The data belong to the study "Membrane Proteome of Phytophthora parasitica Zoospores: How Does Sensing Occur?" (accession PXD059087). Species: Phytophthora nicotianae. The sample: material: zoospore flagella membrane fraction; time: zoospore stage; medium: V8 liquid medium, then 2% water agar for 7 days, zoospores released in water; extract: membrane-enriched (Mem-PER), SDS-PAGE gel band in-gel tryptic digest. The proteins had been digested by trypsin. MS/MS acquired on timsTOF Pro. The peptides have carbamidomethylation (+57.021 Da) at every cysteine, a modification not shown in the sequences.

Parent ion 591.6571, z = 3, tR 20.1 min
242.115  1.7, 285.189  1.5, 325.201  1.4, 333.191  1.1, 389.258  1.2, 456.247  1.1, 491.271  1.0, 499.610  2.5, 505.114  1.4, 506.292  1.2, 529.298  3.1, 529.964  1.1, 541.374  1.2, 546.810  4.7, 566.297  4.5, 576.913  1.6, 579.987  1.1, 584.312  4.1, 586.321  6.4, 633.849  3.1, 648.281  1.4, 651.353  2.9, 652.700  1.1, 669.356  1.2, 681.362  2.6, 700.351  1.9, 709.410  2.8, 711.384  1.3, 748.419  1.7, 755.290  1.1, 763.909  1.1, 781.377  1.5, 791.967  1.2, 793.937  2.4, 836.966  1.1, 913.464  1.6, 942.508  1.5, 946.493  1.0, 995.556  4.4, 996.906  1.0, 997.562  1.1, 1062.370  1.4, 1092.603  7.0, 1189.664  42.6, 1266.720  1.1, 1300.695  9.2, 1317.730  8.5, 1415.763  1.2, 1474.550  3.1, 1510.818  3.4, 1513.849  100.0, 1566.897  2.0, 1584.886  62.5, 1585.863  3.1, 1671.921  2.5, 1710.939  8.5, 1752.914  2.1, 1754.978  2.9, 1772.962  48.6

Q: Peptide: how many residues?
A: Peptide length = 17 residues.

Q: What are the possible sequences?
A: TSAPVQPPPAHSLLETK (confidence 99%)

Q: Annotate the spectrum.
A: 1513.849 -> y14; 1584.886 -> y15; 1772.962 -> prec; 1189.664 -> y11; 1300.695 -> y12-NH3; 1317.730 -> y12; 1092.603 -> y10; 586.321 -> y11-H2O^2; 546.810 -> y10^2; 566.297 -> b6-H2O; 995.556 -> y9; 584.312 -> b6; 681.362 -> b7; 1671.921 -> y16; 1566.897 -> y15-H2O; 242.115 -> b3-H2O; 748.419 -> y14-H2O^2; 456.247 -> b5; 946.493 -> b10

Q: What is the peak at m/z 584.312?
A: m/z 584.312 is identified as b6, representing the first 6 residues (TSAPVQ), charge 1+.

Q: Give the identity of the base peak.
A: The ion observed at m/z 1513.849 is y14. It represents the last 14 residues (PVQPPPAHSLLETK), charge 1+.

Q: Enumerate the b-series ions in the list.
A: b5, b6, b7 and b10.

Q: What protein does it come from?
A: EF-hand domain-containing protein (L914_04147, W2LQQ3), residues 49 to 65; number of other genes with the same peptide: 1.